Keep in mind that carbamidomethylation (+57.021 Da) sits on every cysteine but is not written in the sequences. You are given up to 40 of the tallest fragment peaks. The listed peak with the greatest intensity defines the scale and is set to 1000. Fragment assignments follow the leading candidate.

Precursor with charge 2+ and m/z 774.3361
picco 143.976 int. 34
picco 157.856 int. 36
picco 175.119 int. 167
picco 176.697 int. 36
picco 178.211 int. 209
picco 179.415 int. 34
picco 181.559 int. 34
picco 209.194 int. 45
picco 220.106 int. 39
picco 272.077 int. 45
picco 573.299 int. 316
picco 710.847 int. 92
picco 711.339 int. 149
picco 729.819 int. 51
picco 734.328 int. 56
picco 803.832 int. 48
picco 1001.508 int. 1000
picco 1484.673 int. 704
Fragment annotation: 175.119 y_1, 573.299 y_5, 1001.508 y_9
Proposed sequence: M[Oxidation]M[Oxidation]DHPTMVPVSDR
Match confidence: probable, 90%
Modified residues: oxidation on M1 and oxidation on M2
Chemical formula: C62H102N18O22S3
Monoisotopic mass: 1546.6578 Da
Mass error: -0.1 ppm
Share of listed intensity explained: 48%
Backbone bonds with an ion: 3 of 12
Neutral mass: 1546.658 Da
Residues the ladder does not order: M1-H4, P5-V8, P9-D12

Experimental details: The study's record names Spodoptera frugiperda and Trichoplusia ni. The sample: strain: High Five; material: cells; extract: tryptic peptides, high pH reversed-phase prefractionated; method: MaxQuant Andromeda peak list, HCD FTMS. Proteolytic enzyme: trypsin. Multiply charged fragments may be listed at their singly charged m/z, since the data were charge-deconvoluted.